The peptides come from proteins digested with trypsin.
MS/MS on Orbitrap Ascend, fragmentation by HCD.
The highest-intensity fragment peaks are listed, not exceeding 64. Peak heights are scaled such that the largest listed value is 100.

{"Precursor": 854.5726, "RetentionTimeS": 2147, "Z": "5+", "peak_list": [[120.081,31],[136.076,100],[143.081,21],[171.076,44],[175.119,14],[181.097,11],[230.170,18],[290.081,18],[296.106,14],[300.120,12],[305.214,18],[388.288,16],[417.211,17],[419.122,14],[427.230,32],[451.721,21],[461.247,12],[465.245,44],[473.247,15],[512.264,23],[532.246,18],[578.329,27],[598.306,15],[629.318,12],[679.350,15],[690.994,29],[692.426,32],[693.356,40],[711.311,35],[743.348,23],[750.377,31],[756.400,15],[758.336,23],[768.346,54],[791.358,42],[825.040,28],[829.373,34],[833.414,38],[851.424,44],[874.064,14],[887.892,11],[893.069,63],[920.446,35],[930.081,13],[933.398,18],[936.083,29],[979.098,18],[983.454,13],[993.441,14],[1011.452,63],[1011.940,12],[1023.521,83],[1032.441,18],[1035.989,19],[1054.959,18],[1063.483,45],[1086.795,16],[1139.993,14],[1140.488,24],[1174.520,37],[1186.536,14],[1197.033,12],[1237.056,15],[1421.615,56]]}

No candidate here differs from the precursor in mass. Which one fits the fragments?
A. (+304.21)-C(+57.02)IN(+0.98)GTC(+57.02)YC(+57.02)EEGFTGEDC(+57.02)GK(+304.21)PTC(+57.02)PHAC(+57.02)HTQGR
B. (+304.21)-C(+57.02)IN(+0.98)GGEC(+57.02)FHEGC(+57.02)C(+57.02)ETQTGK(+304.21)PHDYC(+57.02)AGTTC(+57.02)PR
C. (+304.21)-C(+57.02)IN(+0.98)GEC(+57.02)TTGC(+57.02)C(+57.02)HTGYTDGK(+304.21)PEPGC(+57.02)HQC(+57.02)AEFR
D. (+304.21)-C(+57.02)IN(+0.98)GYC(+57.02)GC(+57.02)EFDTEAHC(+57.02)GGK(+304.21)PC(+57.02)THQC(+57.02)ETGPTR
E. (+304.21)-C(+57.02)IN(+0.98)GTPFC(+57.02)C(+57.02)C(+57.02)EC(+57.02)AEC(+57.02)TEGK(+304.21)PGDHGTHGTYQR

A
Series b and y, matched ions: 28 for A, 5 for B, 6 for C, 6 for D and 6 for E.

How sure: 99%
Annotated peaks:
120.081,imm(F)
136.076,imm(Y)
175.119,y1
290.081,int(C(+57.02)E)
305.214,intact tag
419.122,int(C(+57.02)EE)
461.247,y4
465.245,b1
532.246,y9^2
578.329,b2
598.306,y5
690.994,y15^3
693.356,b3
711.311,y12^2
750.377,b4
758.336,y6
791.358,y18^3
825.040,y19^3
829.373,y7
833.414,b5-H2O
851.424,b5
874.064,y20^3
893.069,y21^3
936.083,y22^3
979.098,y23^3
983.454,a6
993.441,b6-H2O
1011.452,b6
1032.441,y24^3
1035.989,y15^2
1063.483,y9
1086.795,y25^3
1174.520,b7
1186.536,y18^2
1237.056,y19^2
1421.615,y12